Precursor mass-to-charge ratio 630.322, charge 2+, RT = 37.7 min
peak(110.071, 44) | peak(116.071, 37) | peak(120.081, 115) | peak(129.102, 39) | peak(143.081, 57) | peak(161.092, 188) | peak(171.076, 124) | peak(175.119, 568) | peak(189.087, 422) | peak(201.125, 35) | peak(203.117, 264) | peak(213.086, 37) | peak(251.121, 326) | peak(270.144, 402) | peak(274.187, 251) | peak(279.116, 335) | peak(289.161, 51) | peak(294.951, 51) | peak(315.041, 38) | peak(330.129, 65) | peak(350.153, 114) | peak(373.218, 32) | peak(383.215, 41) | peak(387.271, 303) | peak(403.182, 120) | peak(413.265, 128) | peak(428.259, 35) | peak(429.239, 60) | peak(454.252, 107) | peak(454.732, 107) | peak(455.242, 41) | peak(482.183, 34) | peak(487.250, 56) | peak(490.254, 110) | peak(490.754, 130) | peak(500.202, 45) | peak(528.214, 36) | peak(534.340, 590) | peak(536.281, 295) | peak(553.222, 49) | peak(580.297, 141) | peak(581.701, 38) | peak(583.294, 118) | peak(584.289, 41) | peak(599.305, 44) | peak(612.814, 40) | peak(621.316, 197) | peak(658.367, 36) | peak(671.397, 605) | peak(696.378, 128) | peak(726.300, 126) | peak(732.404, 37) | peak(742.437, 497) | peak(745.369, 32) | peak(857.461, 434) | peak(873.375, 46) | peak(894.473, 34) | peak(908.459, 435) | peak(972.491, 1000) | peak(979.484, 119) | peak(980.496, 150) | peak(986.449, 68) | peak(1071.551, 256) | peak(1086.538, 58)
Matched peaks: y1+ 175.119, y2+ 274.187, y3+ 387.271, y4+ 534.340, y5+ 671.397, y6+ 742.437, y7+ 857.461, y7++ 429.239, y8+ 972.491, y9+ 1071.551, y9++ 536.281, b2+ 189.087, b4+ 403.182, b7+ 726.300, b8+ 873.375, b9+ 986.449, b2-H2O+ 171.076, b3-H2O+ 270.144, b5-H2O+ 500.202, a2+ 161.092, parent-H2O++ 621.316, internal VDD 330.129, Imm-H 110.071, Imm-F 120.081
Suggested sequence: TSVDDAHFLVR
ID confidence: confident
Elemental formula: C55H86N16O18 | Calculated monoisotopic mass: 1258.6306 Da | Intensity explained: 65% | Source protein: Histidine ammonia-lyase (HAL, P42357) | Location: 46-56 | Organism: Homo sapiens | Order not fixed by the main ion series: T1-S2

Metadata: Sampled organism(s): Homo sapiens. MS/MS fragmentation: HCD.